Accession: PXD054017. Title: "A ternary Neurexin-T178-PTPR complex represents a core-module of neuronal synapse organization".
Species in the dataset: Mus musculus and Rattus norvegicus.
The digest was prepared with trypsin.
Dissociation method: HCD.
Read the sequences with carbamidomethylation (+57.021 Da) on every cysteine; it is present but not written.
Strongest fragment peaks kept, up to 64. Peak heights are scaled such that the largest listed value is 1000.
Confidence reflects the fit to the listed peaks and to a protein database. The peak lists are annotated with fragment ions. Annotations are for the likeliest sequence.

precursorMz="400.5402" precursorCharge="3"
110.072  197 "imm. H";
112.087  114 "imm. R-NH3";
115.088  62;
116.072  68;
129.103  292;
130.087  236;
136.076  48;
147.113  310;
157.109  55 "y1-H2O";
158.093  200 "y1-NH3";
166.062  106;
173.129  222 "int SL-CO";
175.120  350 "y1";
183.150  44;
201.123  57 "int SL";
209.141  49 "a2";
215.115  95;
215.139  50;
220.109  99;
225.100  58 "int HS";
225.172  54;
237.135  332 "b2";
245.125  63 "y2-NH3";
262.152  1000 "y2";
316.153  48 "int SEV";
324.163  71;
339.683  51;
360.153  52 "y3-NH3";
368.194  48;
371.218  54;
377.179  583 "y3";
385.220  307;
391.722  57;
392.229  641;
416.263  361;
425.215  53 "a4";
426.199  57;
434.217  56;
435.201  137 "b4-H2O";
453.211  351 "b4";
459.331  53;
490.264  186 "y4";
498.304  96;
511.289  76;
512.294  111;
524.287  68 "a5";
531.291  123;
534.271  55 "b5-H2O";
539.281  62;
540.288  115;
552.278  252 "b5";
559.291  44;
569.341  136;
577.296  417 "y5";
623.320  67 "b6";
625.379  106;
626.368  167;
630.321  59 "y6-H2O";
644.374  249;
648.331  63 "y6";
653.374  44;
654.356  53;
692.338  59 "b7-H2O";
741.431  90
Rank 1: VHSEVASLDSR (0.99)
Elemental formula: C49H82N16O19 | Theoretical neutral mass: 1198.5942 Da | Precursor mass error: +3.8 ppm | Bonds covered: 8 of 10 | Protein's organism: Rattus norvegicus | Order taken from the database: V1-H2, S3-E4
Likely interfering peptide: RLDIAGR (2+, m/z 400.74): b3 385.220, y4 416.263, b4 498.304, y5 531.291, b5 569.341, b6 626.368, y6 644.374